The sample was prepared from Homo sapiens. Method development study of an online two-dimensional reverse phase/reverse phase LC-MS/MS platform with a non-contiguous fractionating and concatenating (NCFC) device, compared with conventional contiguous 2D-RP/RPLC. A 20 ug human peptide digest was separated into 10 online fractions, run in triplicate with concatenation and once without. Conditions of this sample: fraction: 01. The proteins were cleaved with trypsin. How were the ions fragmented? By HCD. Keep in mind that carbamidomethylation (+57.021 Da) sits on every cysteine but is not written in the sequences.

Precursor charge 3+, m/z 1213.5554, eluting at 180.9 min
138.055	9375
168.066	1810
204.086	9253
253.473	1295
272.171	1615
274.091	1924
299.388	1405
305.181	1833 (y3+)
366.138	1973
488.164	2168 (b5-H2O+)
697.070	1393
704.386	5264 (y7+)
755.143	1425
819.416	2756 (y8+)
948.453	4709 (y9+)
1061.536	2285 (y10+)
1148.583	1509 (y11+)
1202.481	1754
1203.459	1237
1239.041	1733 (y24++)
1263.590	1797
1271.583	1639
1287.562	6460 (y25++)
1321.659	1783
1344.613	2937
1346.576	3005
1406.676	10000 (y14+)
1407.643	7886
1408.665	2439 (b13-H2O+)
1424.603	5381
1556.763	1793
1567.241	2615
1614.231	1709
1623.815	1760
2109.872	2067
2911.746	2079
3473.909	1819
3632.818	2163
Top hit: SDSSEGFLQLPHQDSQDSSSVGSNSLEDGQTLGTK as its M+1 isotope (confidence 0.85)
Monoisotopic mass: 3636.6300 Da | Matched intensity: 35% | Protein match: Girdin (CCDC88A, Q3V6T2) | Position in protein: 1425-1459 | Taxon: Homo sapiens | Order not fixed by the main ion series: S1-L10, H12-V21, G22-N24, G29-L32, G33-K35